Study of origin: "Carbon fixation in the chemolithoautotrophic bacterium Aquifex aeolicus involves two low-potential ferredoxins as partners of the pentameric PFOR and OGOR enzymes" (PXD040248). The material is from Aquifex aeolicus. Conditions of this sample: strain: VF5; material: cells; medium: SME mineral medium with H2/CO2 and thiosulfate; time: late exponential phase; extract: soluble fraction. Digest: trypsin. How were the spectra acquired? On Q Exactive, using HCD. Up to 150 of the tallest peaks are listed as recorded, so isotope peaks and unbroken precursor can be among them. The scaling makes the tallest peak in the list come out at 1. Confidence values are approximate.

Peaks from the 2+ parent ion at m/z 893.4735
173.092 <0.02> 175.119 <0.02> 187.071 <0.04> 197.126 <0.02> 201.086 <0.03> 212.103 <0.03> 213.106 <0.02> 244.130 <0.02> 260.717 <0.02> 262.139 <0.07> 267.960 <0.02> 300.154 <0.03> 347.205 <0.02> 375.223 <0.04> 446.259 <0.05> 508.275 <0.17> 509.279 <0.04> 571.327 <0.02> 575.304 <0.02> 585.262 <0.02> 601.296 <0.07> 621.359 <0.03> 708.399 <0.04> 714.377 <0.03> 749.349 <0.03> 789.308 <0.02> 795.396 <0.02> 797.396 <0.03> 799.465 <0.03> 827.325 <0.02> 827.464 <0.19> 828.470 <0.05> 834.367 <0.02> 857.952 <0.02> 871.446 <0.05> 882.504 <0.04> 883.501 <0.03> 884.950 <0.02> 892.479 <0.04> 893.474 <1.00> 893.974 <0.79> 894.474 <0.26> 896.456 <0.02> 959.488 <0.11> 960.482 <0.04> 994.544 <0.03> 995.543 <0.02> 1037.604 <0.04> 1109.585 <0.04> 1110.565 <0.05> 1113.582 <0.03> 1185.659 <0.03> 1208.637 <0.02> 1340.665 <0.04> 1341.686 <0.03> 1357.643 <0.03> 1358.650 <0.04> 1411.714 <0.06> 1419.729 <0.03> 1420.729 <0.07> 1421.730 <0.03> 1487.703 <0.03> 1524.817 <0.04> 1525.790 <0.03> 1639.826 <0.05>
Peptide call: VRTEDLLPLC[Propionamide]EALDK, probable, 90%
Calculated monoisotopic mass: 1784.9342 Da; Intensity explained: 70%; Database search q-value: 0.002; From protein: Pyruvate carboxylase c-terminal domain (pycA, O67484); Species: Aquifex aeolicus
Peak labels:
173.09 int EA-CO
201.09 int EA
244.13 y2-H2O
262.14 y2
300.15 int ALD
375.22 y3
446.26 y4
575.30 y5
601.30 b5
714.38 b6
749.35 y6
799.47 a7
827.46 b7
828.47 b7 13C
884.95 prec-NH3^2+
893.47 prec^2+
893.97 prec^2+ 13C
894.47 prec^2+ 13C2
959.49 y8
1037.60 b9
1185.66 y10
1340.67 b11
1411.71 b12
1524.82 b13
1639.83 b14